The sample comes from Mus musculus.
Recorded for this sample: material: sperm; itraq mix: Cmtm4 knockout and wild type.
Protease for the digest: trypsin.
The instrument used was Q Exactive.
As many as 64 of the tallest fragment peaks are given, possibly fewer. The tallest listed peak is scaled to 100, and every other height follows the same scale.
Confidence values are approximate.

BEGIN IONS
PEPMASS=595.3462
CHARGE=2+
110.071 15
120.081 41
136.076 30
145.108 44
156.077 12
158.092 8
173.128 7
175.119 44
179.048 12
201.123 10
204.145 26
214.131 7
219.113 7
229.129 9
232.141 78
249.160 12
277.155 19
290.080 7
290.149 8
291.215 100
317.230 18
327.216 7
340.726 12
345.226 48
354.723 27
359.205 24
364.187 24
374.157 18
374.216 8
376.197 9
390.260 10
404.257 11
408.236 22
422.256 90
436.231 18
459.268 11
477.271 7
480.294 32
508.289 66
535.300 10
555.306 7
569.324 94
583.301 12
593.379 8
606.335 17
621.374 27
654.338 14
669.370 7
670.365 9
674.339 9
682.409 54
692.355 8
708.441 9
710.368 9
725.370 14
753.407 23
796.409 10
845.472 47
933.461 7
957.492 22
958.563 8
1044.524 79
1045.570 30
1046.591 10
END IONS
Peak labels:
291.22 → y1 +K[iTRAQ4plex]
422.26 → y2 +M
569.32 → y3 +F
682.41 → y4 +L
845.47 → y5 +Y
958.56 → y6 +I
232.14 → b1 +[iTRAQ4plex]-S
345.23 → b2 +I
508.29 → b3 +Y
621.37 → b4 +L
327.22 → b2-H2O
204.15 → a1
317.23 → a2
480.29 → a3
593.38 → a4
249.16 → internal-IY-CO
277.16 → internal-IY
120.08 → Imm-F
136.08 → Imm-Y
145.11 → intact tag
Best match: [iTRAQ4plex]-SIYLFMK[iTRAQ4plex]
ID confidence: 0.99
Chemical formula: C52[13C]6H92N10[15N]2O12S; Theoretical neutral mass: 1188.6820 Da; Mass error: -3.5 ppm; Protein match: MICOS complex subunit Mic27 (Apool, Q78IK4); Location: 81-87; Species: Mus musculus; Observed mass: 1188.678 Da; Residues the ladder does not order: none